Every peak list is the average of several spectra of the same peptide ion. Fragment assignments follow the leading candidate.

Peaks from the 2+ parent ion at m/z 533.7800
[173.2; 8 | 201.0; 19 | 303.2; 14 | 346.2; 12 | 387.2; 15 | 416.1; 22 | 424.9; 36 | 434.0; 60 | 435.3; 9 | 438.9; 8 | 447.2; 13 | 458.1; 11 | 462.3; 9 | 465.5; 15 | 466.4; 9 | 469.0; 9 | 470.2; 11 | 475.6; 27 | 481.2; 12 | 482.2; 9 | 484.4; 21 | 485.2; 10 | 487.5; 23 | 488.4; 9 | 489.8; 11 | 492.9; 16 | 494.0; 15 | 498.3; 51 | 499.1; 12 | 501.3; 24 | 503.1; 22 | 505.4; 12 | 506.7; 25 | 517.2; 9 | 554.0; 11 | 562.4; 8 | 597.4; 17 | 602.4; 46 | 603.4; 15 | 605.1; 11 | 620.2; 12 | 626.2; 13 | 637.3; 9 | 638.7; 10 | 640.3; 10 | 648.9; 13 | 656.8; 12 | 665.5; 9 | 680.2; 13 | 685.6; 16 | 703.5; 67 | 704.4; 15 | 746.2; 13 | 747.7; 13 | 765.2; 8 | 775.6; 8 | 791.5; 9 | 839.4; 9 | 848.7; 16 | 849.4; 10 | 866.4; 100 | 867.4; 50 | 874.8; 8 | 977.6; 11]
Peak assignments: y2+ +QR (303.2); y4+ +AL (487.5); y5+ +D (602.4); y6+ +T (703.5); y7+ +Y (866.4); y7++ (434.0); y8++ +T (484.4); b2+ +VT (201.0); y7-H2O++ (424.9); b3-H2O+ (346.2); b4-H2O+ (447.2); b5-H2O+ (562.4); a2+ (173.2); y4+ isotope (488.4); y5+ isotope (603.4); y6+ isotope (704.4); y7+ isotope (867.4)
Best candidate: VTYTDALQR
Probability correct: 0.99
Chemical formula: C46H75N13O16 | Calculated mass: 1065.5455 Da | Explained intensity: 45% | Protein's organism: Schizosaccharomyces pombe

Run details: Species: Schizosaccharomyces pombe. Precursors were fragmented using CID. Expect fragment mass errors of up to 0.5 m/z.